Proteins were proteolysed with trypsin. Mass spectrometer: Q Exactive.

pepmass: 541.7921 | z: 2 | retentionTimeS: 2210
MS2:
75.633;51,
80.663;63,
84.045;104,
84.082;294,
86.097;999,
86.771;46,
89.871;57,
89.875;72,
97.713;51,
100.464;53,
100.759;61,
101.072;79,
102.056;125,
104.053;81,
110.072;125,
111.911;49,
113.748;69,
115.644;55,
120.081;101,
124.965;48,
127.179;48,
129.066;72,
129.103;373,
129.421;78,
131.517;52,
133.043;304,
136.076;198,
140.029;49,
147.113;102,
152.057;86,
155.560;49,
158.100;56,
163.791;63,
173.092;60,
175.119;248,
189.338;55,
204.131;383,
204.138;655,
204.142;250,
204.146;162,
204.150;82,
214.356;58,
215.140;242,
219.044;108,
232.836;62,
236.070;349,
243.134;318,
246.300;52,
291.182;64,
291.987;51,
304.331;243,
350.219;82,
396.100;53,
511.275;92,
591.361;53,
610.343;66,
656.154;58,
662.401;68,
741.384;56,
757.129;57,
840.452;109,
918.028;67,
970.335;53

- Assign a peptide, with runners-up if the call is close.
  #1 LEVMVHQAR (98%)

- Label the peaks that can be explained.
  y1 = 175.119, y4 = 511.275, y5 = 610.343, y6 = 741.384, y7 = 840.452, b2 = 243.134, a2 = 215.140, immonium E-H2O = 84.045, immonium L/I = 86.097, immonium Q = 101.072, immonium E = 102.056, immonium M = 104.053, immonium H = 110.072

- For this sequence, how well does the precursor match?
  From the calculated m/z, 541.7924, an error of -0.6 ppm follows.